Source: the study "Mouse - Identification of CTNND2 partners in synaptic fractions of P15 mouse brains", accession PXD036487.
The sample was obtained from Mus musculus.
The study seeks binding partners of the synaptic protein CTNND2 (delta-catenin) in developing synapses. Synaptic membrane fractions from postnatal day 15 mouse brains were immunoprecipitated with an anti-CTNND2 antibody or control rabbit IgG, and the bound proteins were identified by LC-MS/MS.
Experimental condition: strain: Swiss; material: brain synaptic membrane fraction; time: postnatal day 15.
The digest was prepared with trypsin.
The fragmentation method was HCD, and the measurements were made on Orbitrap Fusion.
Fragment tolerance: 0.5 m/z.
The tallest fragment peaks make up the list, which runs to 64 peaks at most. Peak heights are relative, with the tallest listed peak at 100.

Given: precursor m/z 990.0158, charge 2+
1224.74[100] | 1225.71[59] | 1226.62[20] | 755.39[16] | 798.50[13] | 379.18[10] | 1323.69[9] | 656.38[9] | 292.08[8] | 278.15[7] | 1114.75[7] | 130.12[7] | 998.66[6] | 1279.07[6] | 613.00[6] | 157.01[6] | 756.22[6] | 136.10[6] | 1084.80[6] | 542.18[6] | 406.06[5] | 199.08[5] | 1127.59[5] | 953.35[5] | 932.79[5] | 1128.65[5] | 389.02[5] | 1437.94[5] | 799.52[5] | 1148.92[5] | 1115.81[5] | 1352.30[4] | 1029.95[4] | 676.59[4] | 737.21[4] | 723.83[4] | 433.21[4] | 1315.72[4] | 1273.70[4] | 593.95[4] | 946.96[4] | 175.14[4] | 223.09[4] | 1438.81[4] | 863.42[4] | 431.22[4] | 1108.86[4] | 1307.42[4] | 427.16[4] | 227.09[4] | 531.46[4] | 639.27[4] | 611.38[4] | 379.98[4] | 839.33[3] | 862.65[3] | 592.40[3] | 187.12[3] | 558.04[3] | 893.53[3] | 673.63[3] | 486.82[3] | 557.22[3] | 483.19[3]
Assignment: SYQYNVPESLPVASVVAR
ID confidence: 99%
Modified residues: none
Calculated mass: 1978.0160 Da
Precursor mass error: +0.5 ppm
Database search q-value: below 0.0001
Assignments:
1224.74[100] = y12 | 1225.71[59] = y12 isotope | 1226.62[20] = unknown | 755.39[16] = b6 | 798.50[13] = y8 | 379.18[10] = b3 | 1323.69[9] = y13 | 656.38[9] = b5 | 292.08[8] = unknown | 278.15[7] = unknown | 1114.75[7] = unknown | 130.12[7] = unknown | 998.66[6] = y10 | 1279.07[6] = unknown | 613.00[6] = y12 2+ | 157.01[6] = unknown | 756.22[6] = b6 isotope | 136.10[6] = Imm-Y | 1084.80[6] = unknown | 542.18[6] = b4 | 406.06[5] = unknown | 199.08[5] = unknown | 1127.59[5] = y11 | 953.35[5] = a8 | 932.79[5] = unknown | 1128.65[5] = unknown | 389.02[5] = unknown | 1437.94[5] = y14 | 799.52[5] = y8 isotope | 1148.92[5] = unknown | 1115.81[5] = unknown | 1352.30[4] = unknown | 1029.95[4] = unknown | 676.59[4] = unknown | 737.21[4] = b6-H2O | 723.83[4] = unknown | 433.21[4] = unknown | 1315.72[4] = unknown | 1273.70[4] = unknown | 593.95[4] = unknown | 946.96[4] = unknown | 175.14[4] = y1 | 223.09[4] = a2 | 1438.81[4] = y14 isotope | 863.42[4] = unknown | 431.22[4] = unknown | 1108.86[4] = unknown | 1307.42[4] = unknown | 427.16[4] = unknown | 227.09[4] = unknown | 531.46[4] = y5 | 639.27[4] = b5-NH3 | 611.38[4] = unknown | 379.98[4] = b3 isotope | 839.33[3] = unknown | 862.65[3] = unknown | 592.40[3] = unknown | 187.12[3] = unknown | 558.04[3] = unknown | 893.53[3] = y9-H2O | 673.63[3] = unknown | 486.82[3] = unknown | 557.22[3] = unknown | 483.19[3] = unknown